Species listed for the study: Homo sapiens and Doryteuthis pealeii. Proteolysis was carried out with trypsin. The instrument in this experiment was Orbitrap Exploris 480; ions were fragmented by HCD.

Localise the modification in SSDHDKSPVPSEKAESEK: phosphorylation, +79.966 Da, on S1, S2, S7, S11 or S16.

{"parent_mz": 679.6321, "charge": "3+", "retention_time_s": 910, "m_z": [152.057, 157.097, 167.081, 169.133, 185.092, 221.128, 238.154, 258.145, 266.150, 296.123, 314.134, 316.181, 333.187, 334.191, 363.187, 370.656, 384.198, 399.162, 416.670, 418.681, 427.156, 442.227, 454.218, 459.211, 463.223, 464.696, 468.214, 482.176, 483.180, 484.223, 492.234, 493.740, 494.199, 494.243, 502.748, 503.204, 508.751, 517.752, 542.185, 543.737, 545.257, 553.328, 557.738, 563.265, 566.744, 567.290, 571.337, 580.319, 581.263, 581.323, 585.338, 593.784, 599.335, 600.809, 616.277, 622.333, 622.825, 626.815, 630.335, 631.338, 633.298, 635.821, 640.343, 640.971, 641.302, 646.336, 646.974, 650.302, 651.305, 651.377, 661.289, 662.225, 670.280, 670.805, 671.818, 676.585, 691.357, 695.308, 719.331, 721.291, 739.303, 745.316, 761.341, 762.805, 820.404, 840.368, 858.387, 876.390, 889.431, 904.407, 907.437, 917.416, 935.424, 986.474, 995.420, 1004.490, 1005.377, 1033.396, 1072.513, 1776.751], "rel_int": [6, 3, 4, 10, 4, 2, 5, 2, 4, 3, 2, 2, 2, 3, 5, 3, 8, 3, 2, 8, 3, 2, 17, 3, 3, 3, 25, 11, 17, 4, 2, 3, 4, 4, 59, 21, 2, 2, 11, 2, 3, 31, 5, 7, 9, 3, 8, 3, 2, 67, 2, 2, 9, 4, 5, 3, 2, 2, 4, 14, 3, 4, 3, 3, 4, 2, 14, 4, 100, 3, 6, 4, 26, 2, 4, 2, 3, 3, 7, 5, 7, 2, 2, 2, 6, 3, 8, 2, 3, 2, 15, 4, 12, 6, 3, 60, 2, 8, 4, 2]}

The fragment evidence, y8++ at 454.218, y9++ at 502.748 and y9 at 1004.490, agrees with S7 but not with S11. It is S7, and not S2, that fits b4 at 427.156, b5 at 542.185 and b6 at 670.280. Ion evidence (b4 at 427.156, b5 at 542.185 and b6 at 670.280) fits S7, not S1. The modified site is S7, giving SSDHDKS[Phospho]PVPSEKAESEK.

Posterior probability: 0.99
Fragment annotation: 363.187 = y3; 492.234 = y4; 563.265 = y5; 691.357 = y6; 820.404 = y7; 907.437 = y8; 454.218 = y8++; 1004.490 = y9; 502.748 = y9++; 600.809 = y11++; 427.156 = b4; 542.185 = b5; 670.280 = b6; 1033.396 = b9; 258.145 = y2-H2O; 545.257 = y5-H2O; 889.431 = y8-H2O; 986.474 = y9-H2O; 493.740 = y9-H2O++; 739.303 = b7-H3PO4; 418.681 = b8-H3PO4++; 935.424 = b9-H3PO4; 468.214 = b9-H3PO4++; 399.162 = a4; 646.974 = p-H3PO4+++; 296.123 = internal PSE-H2O; 314.134 = internal PSE; 442.227 = internal PSEK